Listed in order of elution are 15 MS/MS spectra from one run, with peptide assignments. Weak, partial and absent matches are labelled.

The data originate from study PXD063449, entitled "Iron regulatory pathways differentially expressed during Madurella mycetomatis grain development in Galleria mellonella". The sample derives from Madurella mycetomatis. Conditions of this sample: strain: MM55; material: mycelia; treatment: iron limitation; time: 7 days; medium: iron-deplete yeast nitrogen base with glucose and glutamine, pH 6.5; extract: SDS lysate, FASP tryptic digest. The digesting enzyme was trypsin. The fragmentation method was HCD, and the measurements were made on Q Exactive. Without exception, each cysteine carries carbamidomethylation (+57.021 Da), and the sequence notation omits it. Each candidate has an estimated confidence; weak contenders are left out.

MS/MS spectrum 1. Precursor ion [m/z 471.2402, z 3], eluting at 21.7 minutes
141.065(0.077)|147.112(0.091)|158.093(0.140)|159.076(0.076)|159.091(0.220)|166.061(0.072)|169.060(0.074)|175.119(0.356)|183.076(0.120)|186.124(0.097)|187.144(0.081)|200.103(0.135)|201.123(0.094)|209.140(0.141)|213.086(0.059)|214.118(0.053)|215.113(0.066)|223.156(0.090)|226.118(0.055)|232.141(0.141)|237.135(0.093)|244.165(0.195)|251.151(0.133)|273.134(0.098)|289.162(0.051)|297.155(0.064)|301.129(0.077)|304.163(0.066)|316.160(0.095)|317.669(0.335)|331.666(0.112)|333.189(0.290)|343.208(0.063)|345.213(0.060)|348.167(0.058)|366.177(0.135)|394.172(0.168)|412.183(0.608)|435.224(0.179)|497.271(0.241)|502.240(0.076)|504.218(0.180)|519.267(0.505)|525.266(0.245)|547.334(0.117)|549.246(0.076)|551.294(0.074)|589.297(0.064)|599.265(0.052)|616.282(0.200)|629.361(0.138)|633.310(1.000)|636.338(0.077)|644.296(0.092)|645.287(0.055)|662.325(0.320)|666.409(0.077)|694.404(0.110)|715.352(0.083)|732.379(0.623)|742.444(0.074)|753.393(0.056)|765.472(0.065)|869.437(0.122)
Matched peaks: no ion series assigned
Proposed peptides: no reliable match

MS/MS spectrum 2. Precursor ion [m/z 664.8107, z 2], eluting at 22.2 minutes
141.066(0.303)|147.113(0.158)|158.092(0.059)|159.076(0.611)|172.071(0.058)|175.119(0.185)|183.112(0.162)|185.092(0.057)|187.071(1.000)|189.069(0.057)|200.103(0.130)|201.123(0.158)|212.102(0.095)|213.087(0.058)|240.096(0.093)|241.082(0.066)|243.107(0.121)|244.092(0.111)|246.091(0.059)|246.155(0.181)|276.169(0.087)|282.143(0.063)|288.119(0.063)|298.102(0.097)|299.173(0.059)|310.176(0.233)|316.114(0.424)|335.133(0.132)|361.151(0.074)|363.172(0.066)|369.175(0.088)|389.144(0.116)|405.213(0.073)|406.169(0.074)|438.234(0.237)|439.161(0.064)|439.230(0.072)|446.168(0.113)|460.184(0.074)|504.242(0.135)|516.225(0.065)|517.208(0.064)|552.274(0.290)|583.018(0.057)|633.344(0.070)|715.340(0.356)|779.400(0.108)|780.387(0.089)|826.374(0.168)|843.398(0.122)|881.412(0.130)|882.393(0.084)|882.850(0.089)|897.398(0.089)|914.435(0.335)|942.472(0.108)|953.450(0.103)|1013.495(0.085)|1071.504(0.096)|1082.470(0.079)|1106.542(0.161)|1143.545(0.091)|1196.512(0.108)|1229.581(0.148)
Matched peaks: no ion series assigned
Proposed peptides: unidentified

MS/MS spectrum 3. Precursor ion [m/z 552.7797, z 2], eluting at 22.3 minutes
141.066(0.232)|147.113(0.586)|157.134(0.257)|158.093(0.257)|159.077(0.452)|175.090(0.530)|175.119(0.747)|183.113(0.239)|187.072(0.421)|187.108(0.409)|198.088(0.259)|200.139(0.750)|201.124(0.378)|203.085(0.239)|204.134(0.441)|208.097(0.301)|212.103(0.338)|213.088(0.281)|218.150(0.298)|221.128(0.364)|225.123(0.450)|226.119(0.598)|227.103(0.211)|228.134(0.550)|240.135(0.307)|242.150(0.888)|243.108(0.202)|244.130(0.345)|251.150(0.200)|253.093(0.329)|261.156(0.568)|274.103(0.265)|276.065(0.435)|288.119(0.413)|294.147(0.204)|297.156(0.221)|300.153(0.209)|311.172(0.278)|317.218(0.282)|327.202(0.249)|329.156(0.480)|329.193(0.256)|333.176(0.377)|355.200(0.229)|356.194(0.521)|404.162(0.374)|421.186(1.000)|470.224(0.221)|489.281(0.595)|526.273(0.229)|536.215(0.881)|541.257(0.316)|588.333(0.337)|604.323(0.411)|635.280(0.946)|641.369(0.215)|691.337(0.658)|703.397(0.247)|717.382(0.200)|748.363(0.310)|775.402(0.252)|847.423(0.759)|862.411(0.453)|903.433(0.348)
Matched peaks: 147.113: y_1, 261.156: y_2, 421.186: y_3, 536.215: y_4, 635.280: y_5, 748.363: y_6, 862.411: y_7, 242.150: b_2, 356.194: b_3, 244.130: y_2-NH3, 404.162: y_3-NH3, 225.123: b_2-NH3, 327.202: NIV internal
Proposed peptides:
1. LQNIVDCNK picked at isotope +1 | 0.90

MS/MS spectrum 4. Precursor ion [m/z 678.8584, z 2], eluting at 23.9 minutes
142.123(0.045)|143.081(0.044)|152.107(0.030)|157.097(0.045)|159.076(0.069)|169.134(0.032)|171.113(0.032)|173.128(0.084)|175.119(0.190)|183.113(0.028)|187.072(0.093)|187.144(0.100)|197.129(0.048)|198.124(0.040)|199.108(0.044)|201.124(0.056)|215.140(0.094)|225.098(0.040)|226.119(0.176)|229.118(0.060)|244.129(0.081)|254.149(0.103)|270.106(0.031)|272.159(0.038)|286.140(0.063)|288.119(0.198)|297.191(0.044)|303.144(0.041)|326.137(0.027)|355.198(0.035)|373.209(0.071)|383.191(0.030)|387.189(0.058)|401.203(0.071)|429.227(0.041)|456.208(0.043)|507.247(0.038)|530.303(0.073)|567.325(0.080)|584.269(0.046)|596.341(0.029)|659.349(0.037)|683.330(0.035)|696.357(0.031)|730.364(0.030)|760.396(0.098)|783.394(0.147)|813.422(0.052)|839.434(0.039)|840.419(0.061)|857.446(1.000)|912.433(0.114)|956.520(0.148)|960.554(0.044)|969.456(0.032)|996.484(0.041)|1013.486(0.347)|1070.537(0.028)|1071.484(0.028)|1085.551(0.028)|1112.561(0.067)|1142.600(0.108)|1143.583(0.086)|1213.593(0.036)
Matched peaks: no ion series assigned
Proposed peptides: no confident match

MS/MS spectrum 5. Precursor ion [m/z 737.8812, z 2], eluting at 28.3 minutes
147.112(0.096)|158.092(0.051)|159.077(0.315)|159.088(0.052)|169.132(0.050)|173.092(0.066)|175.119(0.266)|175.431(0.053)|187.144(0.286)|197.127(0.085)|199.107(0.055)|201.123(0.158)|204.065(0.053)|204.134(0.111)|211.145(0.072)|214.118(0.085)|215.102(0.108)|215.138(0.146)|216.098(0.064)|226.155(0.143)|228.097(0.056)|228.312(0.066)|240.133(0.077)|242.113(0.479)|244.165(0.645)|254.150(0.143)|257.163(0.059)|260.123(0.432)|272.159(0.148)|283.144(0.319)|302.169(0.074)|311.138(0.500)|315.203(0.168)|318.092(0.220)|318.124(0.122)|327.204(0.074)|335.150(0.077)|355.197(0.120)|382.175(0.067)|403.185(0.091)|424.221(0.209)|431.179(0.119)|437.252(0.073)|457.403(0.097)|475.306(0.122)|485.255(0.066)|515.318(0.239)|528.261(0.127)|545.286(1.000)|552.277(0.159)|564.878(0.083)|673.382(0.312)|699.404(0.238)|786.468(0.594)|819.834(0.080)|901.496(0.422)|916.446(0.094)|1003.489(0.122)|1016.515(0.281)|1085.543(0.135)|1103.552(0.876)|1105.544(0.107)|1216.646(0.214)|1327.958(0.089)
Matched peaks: 147.112: y_1, 204.134: y_2, 515.318: y_5, 699.404: y_7, 916.446: y_9, 1003.489: y_10, 272.159: b_3, 254.150: b_3-H2O, 244.165: a_3
Proposed peptides:
1. LGTVTSGCPSPTLGK | 0.85
Mass error: -1.3 ppm | Protein: Aminomethyltransferase (MMYC01_204364, A0A175W6D5)

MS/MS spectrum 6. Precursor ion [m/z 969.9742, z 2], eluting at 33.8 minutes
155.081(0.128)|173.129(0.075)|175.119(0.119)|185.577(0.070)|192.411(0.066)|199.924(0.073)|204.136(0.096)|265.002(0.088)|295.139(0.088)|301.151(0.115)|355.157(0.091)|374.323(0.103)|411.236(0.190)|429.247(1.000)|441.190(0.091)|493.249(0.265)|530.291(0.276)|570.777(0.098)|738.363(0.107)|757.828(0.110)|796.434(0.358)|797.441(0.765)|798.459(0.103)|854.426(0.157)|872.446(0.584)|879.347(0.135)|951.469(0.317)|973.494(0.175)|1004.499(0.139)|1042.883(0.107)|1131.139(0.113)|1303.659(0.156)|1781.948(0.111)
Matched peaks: 204.136: y_2, 429.247: y_5, 530.291: y_6, 872.446: y_10, 973.494: y_11, 1303.659: y_15, 854.426: y_10-H2O
Proposed peptides:
1. GGLFSSSGATTTPSSATPGAGK | 0.90
Mass error: +0.4 ppm | Protein: Nucleoporin NSP1 (MMYC01_205050, A0A175W2T6)

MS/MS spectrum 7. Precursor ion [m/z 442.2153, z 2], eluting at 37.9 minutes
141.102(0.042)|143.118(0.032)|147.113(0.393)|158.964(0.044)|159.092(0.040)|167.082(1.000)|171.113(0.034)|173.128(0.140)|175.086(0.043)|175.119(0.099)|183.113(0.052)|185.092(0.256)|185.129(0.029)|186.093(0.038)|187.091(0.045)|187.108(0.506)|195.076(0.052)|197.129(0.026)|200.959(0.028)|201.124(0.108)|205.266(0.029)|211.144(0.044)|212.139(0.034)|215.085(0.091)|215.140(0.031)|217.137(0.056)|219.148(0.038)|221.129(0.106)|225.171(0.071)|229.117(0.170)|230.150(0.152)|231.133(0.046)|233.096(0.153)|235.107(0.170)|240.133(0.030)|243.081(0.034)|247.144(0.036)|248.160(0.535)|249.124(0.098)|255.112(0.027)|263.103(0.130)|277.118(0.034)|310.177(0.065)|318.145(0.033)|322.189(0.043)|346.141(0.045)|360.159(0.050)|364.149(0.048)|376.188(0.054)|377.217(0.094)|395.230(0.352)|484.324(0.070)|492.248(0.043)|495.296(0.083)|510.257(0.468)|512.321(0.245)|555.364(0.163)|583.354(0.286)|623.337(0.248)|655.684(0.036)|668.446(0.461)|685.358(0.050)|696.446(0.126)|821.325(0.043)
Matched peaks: 147.113: y_1, 248.160: y_2, 395.230: y_3, 510.257: y_4, 623.337: y_5, 230.150: y_2-H2O, 231.133: y_2-NH3, 377.217: y_3-H2O, 492.248: y_4-H2O, 243.081: b_2-H2O, 233.096: a_2, 346.141: DFT-H2O internal, 360.159: MLD internal, 364.149: DFT internal, 376.188: LDF internal
Proposed peptides:
1. EMLDFTK | 0.90
Mass error: +0.4 ppm | Protein: T-complex protein 1 subunit theta (MMYC01_200270, A0A175WI89)

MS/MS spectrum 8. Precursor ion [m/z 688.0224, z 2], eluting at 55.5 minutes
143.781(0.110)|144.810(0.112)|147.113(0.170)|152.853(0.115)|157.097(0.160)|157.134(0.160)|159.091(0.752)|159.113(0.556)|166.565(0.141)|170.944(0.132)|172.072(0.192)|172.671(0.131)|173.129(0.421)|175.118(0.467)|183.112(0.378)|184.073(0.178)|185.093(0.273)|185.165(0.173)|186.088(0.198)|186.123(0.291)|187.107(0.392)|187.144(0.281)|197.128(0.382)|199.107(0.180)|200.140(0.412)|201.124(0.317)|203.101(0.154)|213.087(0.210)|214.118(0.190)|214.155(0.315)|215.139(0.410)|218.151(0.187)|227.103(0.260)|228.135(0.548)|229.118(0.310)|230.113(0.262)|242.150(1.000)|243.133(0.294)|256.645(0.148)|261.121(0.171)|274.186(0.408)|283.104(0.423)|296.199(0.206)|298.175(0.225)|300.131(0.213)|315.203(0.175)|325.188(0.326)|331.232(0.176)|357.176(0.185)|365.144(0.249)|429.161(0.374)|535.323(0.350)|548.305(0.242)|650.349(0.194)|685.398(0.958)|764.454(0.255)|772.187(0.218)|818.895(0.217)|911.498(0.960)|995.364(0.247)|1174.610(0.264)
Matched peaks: no ion series assigned
Proposed peptides: unassigned

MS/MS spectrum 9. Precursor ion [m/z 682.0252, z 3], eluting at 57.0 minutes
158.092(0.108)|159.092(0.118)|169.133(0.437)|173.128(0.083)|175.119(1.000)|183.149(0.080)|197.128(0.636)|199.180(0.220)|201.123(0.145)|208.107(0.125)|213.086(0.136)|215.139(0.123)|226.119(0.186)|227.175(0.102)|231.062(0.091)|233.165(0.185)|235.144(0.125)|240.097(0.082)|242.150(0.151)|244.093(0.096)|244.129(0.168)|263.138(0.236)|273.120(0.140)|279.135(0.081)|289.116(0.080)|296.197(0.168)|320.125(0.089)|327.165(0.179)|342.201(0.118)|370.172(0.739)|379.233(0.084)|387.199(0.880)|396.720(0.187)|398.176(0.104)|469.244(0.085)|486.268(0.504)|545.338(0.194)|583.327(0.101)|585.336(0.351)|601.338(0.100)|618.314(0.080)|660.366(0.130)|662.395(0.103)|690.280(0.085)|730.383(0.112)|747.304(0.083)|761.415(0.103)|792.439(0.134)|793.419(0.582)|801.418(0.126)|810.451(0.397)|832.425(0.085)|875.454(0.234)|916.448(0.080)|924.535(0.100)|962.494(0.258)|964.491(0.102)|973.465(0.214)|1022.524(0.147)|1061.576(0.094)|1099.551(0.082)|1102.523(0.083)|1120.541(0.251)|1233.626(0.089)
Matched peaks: no ion series assigned
Proposed peptides: none found

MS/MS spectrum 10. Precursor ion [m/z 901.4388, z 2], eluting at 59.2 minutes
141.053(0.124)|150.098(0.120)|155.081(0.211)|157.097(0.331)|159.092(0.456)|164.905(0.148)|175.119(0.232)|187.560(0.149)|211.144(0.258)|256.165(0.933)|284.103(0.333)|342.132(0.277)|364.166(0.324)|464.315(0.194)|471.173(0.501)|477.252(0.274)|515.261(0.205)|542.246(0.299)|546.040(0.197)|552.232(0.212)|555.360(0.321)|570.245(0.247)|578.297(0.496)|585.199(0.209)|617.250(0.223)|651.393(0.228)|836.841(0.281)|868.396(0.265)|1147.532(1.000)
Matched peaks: 364.166: y_3, 477.252: y_4, 578.297: y_5, 1147.532: y_10, 157.097: b_2, 256.165: b_3, 342.132: PDE internal, 471.173: PDEE internal, 570.245: PDEEV internal, 159.092: Imm-W
Proposed peptides:
1. GVVVWNPDEEVTLGCK | 0.90
Mass error: -4.8 ppm | Protein: Lysine acetyltransferase (MMYC01_209029, A0A175VSM6)

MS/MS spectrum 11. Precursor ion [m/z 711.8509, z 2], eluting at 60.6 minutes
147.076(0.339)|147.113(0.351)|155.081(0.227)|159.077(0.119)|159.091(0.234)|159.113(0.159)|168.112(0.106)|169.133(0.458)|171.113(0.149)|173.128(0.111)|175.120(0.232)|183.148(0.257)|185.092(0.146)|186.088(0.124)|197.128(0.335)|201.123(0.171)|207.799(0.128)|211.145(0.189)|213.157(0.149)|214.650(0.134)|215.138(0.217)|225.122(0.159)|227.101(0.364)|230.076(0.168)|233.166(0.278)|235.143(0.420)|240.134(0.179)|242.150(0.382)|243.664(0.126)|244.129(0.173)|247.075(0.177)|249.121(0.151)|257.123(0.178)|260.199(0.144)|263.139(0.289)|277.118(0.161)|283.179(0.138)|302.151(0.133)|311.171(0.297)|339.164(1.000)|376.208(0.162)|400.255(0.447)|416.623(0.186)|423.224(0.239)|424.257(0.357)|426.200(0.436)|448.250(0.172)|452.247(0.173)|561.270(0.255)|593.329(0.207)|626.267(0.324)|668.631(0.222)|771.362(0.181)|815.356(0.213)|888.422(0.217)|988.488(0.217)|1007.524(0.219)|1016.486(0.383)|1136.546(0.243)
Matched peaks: no ion series assigned
Proposed peptides: no peptide assigned

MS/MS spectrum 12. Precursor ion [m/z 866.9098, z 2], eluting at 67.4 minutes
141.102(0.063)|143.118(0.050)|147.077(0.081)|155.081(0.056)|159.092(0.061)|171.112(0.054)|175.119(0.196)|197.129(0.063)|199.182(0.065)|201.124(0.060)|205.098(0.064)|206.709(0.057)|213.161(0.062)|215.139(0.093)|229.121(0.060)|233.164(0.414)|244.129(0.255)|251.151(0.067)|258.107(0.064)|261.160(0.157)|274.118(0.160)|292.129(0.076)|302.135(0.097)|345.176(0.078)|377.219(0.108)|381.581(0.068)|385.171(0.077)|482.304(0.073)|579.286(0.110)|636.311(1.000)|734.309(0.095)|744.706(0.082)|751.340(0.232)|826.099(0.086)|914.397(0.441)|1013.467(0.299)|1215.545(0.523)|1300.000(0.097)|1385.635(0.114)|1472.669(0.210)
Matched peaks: no ion series assigned
Proposed peptides: unidentified

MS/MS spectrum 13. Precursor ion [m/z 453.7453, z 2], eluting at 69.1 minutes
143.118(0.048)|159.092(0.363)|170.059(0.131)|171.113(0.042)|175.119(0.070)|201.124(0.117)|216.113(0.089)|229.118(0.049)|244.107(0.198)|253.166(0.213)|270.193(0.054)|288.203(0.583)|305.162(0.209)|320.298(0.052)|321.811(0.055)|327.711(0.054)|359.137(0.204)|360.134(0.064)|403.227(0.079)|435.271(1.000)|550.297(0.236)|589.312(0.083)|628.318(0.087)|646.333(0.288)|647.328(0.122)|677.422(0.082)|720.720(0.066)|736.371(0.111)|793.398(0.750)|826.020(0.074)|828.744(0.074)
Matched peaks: 175.119: y_1, 403.227: y_3, 589.312: y_4, 736.371: y_5, 793.398: y_6, 171.113: b_2, 143.118: a_2, 159.092: Imm-W
Proposed peptides:
1. LGFWVER | 0.85
2. IGWDLRF | 0.10
Mass error: +0.1 ppm | Protein: Uncharacterized protein (MMYC01_202191, A0A175WFB2)

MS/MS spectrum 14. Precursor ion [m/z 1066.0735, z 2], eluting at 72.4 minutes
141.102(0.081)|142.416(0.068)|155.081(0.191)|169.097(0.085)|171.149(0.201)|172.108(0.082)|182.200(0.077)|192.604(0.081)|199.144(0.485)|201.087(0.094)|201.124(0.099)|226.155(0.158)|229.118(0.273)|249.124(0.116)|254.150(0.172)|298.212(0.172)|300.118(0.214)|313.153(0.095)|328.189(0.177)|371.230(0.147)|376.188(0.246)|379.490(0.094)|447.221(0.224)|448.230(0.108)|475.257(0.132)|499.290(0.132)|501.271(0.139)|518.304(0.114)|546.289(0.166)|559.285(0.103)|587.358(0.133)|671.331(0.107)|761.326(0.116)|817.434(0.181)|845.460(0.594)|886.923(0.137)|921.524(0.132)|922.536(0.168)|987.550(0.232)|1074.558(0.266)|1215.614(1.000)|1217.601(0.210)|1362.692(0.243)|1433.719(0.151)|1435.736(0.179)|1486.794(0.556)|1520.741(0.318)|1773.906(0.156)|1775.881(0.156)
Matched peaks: 587.358: y_5, 817.434: y_7, 987.550: y_9, 1074.558: y_10, 1486.794: y_14, 199.144: b_2, 298.212: b_3, 371.230: y_3-NH3, 499.290: y_4-NH3, 171.149: a_2, 300.118: PSD internal, 328.189: VVE internal, 376.188: VEF internal, 447.221: VEFA internal, 475.257: VVEF internal
Proposed peptides:
1. VVVEFAPSDLSGLTEAQQLK | 0.90
Mass error: +5.4 ppm | Protein: Small ribosomal subunit protein mS35 mitochondrial conserved domain-containing protein (MMYC01_201477, A0A175VV05)

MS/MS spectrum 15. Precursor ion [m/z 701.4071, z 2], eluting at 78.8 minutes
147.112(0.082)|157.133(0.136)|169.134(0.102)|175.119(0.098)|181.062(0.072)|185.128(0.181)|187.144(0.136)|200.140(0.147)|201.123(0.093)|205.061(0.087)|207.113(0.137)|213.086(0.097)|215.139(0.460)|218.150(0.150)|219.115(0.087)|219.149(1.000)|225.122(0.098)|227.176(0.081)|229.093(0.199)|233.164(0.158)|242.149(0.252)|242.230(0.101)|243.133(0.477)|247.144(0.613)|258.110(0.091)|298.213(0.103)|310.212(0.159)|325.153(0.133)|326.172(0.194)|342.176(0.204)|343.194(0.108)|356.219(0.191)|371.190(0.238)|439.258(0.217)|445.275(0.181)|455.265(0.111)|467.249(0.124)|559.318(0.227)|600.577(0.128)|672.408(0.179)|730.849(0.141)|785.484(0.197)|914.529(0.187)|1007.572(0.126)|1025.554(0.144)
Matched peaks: no ion series assigned
Proposed peptides: no confident match